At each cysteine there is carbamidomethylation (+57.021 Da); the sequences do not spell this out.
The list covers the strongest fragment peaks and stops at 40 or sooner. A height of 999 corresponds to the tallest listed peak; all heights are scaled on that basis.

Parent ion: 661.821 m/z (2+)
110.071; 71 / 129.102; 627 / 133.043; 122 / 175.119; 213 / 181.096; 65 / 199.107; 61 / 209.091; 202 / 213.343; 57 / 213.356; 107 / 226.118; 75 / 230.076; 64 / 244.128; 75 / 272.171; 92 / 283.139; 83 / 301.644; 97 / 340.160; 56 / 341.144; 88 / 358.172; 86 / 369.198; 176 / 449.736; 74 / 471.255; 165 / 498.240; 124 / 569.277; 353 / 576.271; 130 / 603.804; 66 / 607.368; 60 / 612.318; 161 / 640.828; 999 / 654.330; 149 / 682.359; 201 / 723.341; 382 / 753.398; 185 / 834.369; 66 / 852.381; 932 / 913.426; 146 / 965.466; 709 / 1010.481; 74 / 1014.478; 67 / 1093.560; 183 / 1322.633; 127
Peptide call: NDKIEFSENAR (0.99)
Elemental formula: C55H87N17O21 | Calculated mass: 1321.6262 Da | Bond coverage: 6 of 10
Identified fragments:
y1+ 175.12
b2+ 230.08
b3-H2O+ 340.16
b3-NH3+ 341.14
b3+ 358.17
b4+ 471.26
y5+ 576.27
y6+ 723.34
y7-H2O+ 834.37
y7+ 852.38
y8+ 965.47
y9+ 1093.56
p+ 1322.63

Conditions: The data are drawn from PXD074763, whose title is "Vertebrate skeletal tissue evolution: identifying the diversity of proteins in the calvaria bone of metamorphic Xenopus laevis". The sample was taken from Xenopus laevis. Conditions of this sample: material: calvaria bone (frontoparietal); time: stage NF60 (metamorphic tadpole). Digestion of the proteins employed trypsin. Spectrometer: Q Exactive HF-X. Fragments with a clear isotope pattern were recalculated as singly charged ions.